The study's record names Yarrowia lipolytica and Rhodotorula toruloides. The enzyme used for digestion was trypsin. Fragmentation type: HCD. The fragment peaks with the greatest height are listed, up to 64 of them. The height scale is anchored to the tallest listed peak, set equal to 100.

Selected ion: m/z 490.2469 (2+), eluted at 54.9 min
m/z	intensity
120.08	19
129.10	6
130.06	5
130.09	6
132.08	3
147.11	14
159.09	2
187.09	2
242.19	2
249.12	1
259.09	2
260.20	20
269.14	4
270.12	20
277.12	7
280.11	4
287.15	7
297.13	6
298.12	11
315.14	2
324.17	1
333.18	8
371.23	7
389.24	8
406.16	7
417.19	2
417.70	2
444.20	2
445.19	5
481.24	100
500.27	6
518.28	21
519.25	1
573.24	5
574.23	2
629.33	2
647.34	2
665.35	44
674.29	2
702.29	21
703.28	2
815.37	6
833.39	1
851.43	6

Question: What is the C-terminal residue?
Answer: K (lysine).

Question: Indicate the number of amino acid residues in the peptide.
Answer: It contains 7 residues.

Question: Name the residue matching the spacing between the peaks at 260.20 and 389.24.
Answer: Observed 129.04, residue mass 129.04, matched to glutamate (E).

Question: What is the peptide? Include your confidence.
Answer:
1. QWFEEIK [99%]

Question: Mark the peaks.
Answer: 147.11: y1; 260.20: y2; 389.24: y3; 518.28: y4; 665.35: y5; 333.18: y5^2; 851.43: y6; 315.14: b2; 129.10: y1-H2O; 130.09: y1-NH3; 242.19: y2-H2O; 371.23: y3-H2O; 500.27: y4-H2O; 647.34: y5-H2O; 324.17: y5-H2O^2; 417.70: y6-NH3^2; 297.13: b2-H2O; 298.12: b2-NH3; 444.20: b3-H2O; 445.19: b3-NH3; 573.24: b4-H2O; 574.23: b4-NH3; 702.29: b5-H2O; 815.37: b6-H2O; 287.15: a2; 481.24: prec-H2O^2; 249.12: internal-FE-CO; 259.09: internal-EE; 277.12: internal-FE; 406.16: internal-FEE; 519.25: internal-FEEI; 120.08: Imm-F; 159.09: Imm-W

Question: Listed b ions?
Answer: b2.

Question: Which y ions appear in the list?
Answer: y1, y2, y3, y4, y5 and y6.

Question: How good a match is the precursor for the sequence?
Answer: m/z (calc) = 490.2478; error = -1.9 ppm.

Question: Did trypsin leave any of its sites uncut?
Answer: None were missed.